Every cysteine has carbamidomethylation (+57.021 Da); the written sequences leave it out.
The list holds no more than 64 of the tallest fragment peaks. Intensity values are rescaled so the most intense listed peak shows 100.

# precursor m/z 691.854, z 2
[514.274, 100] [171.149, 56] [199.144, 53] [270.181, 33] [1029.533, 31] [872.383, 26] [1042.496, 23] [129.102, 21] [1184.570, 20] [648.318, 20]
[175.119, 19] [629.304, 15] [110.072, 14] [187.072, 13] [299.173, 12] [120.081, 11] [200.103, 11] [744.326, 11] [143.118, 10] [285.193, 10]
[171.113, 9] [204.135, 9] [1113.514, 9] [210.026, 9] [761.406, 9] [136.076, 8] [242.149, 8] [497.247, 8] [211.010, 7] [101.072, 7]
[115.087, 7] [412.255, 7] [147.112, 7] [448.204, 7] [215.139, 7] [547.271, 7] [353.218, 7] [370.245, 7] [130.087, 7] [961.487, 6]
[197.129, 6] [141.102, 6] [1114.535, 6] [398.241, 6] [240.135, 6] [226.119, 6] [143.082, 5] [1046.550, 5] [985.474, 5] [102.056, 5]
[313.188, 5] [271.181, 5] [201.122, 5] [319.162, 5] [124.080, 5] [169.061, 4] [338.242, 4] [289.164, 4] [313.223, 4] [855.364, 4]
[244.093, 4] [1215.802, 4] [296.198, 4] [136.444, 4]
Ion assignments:
514.274  y4
171.149  a2
199.144  b2
270.181  b3
872.383  y7
1042.496  y9
1184.570  y11
175.119  y1
629.304  y5
299.173  internal GIQ
200.103  internal AAG
744.326  y6
143.118  internal VA-CO
171.113  internal VA
242.149  internal IQ
497.247  y4-NH3
101.072  imm(Q)
115.087  internal AA-CO
370.245  a5
398.241  b5
226.119  internal PQ
143.082  internal AA
985.474  y8
313.188  internal AAGI
289.164  y2
855.364  y7-NH3
244.093  internal QD
Sequence: VVAAGIQDDPQNR (prob. 0.99)
Calculated mass: 1381.6950 Da
Bonds covered: 10 of 12
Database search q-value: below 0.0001
Protein: Bifunctional chorismate mutase/prephenate dehydratase (pheA, A0ABR4R9I7)
Protein positions: 250-262

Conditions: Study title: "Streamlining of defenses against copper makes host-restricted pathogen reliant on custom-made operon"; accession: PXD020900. Sample source (organism): Bordetella bronchiseptica. Sample details: material: cells; medium: Stainer-Scholte medium. Cleavage enzyme: trypsin. Spectra from Q Exactive.